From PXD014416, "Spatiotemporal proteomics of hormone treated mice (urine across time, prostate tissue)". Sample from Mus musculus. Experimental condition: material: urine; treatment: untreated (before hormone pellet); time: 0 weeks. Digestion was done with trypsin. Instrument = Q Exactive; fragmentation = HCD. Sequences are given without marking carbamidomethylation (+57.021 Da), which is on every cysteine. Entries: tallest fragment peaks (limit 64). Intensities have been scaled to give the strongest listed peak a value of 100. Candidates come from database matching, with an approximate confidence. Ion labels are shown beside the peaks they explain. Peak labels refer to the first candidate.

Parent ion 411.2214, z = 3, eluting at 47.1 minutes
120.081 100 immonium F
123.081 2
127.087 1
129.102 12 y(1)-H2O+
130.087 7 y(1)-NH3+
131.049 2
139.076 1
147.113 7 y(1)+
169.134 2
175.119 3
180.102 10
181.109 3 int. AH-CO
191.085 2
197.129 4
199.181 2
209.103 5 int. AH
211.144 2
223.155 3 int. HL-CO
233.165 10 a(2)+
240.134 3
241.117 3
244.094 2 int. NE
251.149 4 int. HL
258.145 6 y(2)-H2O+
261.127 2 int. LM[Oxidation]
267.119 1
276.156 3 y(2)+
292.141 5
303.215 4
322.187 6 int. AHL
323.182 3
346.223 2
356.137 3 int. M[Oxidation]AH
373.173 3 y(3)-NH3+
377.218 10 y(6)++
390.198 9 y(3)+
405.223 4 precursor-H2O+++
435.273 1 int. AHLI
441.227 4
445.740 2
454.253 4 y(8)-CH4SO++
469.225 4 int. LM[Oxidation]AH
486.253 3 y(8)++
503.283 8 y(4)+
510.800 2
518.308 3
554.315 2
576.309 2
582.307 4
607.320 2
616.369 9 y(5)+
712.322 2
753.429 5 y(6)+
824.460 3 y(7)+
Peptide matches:
1. FLM[Oxidation]AHLINEK (prob. 99%)
Mass error: -0.6 ppm
Matched intensity: 76%
Bonds covered: 8 of 9
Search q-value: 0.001
Order taken from the database: F1-L2